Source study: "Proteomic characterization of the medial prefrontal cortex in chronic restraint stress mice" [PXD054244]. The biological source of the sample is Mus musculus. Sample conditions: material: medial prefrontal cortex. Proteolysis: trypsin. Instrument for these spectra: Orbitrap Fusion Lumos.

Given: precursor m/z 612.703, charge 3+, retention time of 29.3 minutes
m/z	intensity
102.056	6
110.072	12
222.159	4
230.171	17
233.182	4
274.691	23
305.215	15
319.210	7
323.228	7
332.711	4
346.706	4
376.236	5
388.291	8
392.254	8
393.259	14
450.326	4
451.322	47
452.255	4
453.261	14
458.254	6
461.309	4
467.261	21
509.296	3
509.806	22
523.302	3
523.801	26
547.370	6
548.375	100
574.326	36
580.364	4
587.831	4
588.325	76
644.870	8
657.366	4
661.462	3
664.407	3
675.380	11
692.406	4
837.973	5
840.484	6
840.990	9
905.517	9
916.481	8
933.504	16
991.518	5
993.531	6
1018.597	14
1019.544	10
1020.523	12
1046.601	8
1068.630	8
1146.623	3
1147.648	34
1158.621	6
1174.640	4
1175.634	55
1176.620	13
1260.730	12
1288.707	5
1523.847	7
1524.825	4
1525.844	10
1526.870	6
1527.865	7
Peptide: (+304.21)-RGSSPGSLEIPK(+304.21) (0.99)
PTMs: a TMTpro tag on the N-terminus and a TMTpro tag on K12
Formula: C68[13C]14H140N18[15N]4O24
Explained intensity: 62%
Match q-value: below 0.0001
Protein's organism: Mus musculus
Measured neutral mass: 1835.087 Da
Residues the ladder does not order: R1-S4, P5-S7
Fragment matches: y2 at 548.375, b9^2 at 588.325, b9 at 1175.634, y1 at 451.322, a9 at 1147.648, b8^2 at 523.801, y2^2 at 274.691, b7^2 at 467.261, b7 at 933.504, cleaved tag at 305.215, a8 at 1018.597, a10 at 1260.730, b4-NH3 at 675.380, a7 at 905.517, b10^2 at 644.870, b7-NH3 at 916.481, b8 at 1046.601, b9-NH3 at 1158.621, b7-H2O^2 at 458.254, immonium E at 102.056, b10 at 1288.707, b4^2 at 346.706, b4 at 692.406, y3 at 661.462, a4 at 664.407